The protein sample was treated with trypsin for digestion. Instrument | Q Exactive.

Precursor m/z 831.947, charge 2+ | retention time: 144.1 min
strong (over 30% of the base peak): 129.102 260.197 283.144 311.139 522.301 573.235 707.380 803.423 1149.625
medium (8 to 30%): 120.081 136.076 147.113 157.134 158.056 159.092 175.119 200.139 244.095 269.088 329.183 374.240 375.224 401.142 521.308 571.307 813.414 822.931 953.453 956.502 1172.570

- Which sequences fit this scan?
  KAEELASNIWFNLK
How sure: very high, 99%
Runners-up: nothing close

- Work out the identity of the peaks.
  120.08 = imm. F; 129.10 = y1-H2O; 147.11 = y1; 159.09 = imm. W; 200.14 = b2; 260.20 = y2; 329.18 = b3; 374.24 = y3; 521.31 = y4; 571.31 = b5; 707.38 = y5; 822.93 = p-H2O++; 956.50 = b9

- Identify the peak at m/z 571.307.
  The ion b5 gives the peak at m/z 571.307; it corresponds to the first 5 residues (KAEEL), charge 1+.

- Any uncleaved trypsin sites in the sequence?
  1 skipped, after K1.

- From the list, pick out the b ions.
  b2, b3, b5 and b9.

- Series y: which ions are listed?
  y1, y2, y3, y4 and y5.